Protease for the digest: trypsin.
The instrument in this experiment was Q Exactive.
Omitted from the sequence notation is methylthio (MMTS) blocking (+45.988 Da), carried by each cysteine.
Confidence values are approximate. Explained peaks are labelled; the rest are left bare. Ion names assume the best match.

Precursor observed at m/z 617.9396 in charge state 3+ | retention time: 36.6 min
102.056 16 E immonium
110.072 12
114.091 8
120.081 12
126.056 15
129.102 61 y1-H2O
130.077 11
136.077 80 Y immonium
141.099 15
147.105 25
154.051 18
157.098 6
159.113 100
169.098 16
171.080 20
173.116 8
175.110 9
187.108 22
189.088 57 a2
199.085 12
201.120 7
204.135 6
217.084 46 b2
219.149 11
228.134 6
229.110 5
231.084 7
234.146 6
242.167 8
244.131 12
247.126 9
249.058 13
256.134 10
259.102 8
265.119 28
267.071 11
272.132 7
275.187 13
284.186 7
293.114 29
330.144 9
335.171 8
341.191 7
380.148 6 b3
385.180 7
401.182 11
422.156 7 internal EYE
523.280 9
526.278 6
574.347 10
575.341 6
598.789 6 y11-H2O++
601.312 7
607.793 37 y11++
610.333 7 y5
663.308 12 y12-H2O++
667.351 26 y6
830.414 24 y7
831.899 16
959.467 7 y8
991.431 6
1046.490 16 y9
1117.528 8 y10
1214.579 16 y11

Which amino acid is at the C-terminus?
Lysine [K].

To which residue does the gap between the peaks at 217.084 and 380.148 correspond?
Delta = 163.064; match: tyrosine (Y) (residue mass 163.063).

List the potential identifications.
SEYEEPASEYGSGYRK (0.99)